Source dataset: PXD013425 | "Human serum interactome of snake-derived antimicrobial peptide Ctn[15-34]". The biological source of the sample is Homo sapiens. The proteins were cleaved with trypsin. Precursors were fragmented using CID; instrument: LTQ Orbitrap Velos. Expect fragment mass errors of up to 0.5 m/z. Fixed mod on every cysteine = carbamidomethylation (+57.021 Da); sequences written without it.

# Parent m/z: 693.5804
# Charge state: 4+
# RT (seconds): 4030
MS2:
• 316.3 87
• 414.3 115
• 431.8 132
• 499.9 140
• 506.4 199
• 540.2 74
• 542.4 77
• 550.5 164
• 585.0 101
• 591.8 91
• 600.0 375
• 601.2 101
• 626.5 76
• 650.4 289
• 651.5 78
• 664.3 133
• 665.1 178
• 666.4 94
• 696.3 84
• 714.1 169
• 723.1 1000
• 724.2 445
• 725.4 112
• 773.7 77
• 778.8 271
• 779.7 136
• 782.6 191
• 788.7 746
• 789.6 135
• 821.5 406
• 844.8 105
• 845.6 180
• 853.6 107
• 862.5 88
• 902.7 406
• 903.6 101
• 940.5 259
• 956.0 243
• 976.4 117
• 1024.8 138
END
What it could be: unknown
Measured neutral mass: 2770.292 Da